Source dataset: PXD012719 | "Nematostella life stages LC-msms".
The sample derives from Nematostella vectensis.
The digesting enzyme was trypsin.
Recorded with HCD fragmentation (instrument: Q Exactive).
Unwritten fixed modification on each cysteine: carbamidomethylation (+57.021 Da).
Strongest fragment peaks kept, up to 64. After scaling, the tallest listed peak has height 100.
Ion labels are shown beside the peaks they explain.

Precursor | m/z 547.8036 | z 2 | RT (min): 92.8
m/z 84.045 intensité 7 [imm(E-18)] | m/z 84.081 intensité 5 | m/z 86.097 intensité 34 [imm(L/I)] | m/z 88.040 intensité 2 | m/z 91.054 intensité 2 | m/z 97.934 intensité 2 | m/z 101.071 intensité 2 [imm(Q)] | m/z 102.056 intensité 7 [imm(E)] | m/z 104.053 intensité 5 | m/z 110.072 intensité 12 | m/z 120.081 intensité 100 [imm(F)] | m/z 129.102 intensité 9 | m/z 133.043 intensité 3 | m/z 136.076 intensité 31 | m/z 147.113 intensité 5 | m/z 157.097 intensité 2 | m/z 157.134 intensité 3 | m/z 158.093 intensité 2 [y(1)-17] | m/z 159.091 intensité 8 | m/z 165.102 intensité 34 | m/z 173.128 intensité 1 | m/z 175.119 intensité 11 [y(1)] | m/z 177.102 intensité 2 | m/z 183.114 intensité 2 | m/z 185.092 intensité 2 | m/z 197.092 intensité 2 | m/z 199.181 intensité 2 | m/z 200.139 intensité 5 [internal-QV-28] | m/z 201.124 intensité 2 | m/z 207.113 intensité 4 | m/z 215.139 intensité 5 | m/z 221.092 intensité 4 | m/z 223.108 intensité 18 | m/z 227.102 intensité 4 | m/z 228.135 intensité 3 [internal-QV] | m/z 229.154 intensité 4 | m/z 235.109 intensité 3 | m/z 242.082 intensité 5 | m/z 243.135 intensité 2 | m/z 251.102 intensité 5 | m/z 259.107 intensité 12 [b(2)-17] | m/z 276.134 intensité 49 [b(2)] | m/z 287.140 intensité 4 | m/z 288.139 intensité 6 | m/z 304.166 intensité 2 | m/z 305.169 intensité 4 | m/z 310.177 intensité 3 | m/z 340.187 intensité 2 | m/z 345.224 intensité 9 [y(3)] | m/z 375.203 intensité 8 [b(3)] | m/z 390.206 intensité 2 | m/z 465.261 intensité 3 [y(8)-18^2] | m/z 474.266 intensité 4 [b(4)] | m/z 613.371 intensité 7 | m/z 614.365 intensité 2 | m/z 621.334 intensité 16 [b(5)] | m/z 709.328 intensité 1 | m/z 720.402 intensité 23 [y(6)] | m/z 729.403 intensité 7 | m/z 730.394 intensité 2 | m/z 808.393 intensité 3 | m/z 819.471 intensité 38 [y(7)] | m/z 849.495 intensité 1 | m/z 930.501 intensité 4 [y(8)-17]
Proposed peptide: FQVVFEGIR
Confidence: almost certain
Intensity explained: 59%
Bonds covered: 6 of 8
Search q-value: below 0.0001
Source protein: Uncharacterized protein (NEMVEDRAFT_v1g198667, A7RL30)
Neutral mass: 1093.593 Da
Residues the ladder does not order: F1-Q2, G7-I8